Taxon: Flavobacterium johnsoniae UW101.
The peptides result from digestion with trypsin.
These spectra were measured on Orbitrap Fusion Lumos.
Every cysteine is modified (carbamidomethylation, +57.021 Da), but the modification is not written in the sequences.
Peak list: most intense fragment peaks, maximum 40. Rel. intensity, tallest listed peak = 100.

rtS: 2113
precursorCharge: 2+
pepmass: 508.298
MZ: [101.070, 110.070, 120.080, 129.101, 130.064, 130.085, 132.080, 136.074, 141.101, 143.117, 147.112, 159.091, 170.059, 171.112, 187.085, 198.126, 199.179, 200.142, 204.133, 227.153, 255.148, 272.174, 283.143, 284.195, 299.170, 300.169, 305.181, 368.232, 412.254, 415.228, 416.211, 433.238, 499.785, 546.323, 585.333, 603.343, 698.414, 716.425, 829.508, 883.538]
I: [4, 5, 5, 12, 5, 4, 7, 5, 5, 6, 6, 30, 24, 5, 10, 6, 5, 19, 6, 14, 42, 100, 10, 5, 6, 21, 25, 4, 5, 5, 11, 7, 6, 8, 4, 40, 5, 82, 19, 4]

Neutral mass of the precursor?
The calculation (m/z − 1.00728) × 2 returns 1014.581 Da.

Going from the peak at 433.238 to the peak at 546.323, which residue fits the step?
Here the gap is 113.085, a match for leucine or isoleucine (L/I) with its residue mass of 113.084.

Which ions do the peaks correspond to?
- y1, 147.112
- y2, 204.133
- y3, 305.181
- y4, 433.238
- y5, 546.323
- y6, 603.343
- y7, 716.425
- y8, 829.508
- b2, 300.169
- y1-H2O, 129.101
- y1-NH3, 130.085
- y4-H2O, 415.228
- y4-NH3, 416.211
- y6-H2O, 585.333
- y7-H2O, 698.414
- a2, 272.174
- prec-NH3 2+, 499.785
- internal IG-CO, 143.117
- internal IG, 171.112
- internal IIG, 284.195
- internal GLQ, 299.170
- internal IGLQ, 412.254
- imm. Q, 101.070
- imm. W, 159.091

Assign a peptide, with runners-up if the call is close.
WIIGLQTGK - 99%

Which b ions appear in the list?
b2.

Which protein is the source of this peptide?
Beta-lactamase (Fjoh_3817, A5FD95), residues 266 to 274.

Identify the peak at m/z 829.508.
The peak at m/z 829.508 is the ion y8, which here means the last 8 residues (IIGLQTGK), charge 1+.

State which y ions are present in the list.
y1, y2, y3, y4, y5, y6, y7 and y8.